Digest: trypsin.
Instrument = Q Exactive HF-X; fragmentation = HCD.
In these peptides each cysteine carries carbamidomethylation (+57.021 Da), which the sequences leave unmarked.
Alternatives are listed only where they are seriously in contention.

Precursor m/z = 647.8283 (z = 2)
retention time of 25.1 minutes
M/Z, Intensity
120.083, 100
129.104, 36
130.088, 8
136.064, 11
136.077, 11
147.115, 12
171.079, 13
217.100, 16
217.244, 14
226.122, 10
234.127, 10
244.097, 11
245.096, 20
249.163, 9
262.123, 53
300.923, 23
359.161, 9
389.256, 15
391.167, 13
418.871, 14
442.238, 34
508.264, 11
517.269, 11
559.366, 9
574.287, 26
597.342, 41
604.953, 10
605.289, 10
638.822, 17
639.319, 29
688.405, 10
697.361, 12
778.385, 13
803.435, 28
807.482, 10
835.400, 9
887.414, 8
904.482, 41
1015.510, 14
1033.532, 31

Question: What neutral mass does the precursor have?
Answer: The expression (m/z − 1.00728) × 2 evaluates to 1293.642 Da.

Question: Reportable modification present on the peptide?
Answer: None.

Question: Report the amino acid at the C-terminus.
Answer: Lysine, K.

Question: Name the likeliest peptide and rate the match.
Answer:
* FNETDEAVNKK (confidence 0.99)

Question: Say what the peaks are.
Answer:
120.083,imm F
262.123,b2
904.482,y8
129.104,y1-H2O
1033.532,y9
639.319,p-NH3 2+
803.435,y7
574.287,y10 2+
245.096,b2-NH3
638.822,p-H2O 2+
389.256,y3
1015.510,y9-H2O
391.167,b3
147.115,y1
508.264,y9-H2O 2+
244.097,int. NE
517.269,y9 2+
688.405,y6
234.127,a2
559.366,y5
130.088,y1-NH3

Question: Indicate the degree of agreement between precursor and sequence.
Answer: Calculated m/z 647.8173 implies an error of +16.9 ppm.

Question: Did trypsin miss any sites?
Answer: 1 in total, after K10.

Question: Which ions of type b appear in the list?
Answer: b2 and b3.

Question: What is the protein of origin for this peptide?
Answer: Triosephosphate isomerase (tpiA, A0A1D2K0X9, Brochothrix thermosphacta), residues 102 to 112.